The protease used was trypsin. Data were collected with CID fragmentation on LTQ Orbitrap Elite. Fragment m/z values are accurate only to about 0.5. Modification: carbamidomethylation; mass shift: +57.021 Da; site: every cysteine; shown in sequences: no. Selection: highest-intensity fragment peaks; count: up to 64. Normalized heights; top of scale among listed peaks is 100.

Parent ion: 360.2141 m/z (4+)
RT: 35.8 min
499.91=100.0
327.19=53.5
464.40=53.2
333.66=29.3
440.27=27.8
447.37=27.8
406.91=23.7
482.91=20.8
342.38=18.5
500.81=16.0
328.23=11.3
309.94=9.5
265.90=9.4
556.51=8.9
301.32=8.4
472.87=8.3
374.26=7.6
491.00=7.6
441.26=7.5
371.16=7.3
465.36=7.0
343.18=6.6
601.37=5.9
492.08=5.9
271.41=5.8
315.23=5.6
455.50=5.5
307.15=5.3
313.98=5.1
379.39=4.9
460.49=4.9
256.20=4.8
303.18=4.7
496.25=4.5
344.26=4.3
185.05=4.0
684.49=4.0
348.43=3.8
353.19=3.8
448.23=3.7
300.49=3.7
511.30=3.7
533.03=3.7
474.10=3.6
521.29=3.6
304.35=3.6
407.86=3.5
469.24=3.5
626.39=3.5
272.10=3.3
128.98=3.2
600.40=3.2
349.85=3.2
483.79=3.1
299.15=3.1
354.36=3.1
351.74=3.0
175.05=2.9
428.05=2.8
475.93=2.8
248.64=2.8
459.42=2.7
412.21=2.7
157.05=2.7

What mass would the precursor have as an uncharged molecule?
First m/z − 1.00728, then × 4: 1436.827 Da.

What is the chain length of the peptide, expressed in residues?
A total of 12 residues.

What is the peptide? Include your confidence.
RVALADKYFAKR [firm, 99%]

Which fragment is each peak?
175.05 = y1; 303.18 = y2; 374.26 = y3; 521.29 = y4; 684.49 = y5; 406.91 = y6^2; 464.40 = y7^2; 309.94 = y7^3; 499.91 = y8^2; 333.66 = y8^3; 556.51 = y9^2; 327.19 = b3; 440.27 = b4; 511.30 = b5; 626.39 = b6; 299.15 = a3; 441.26 = b4+i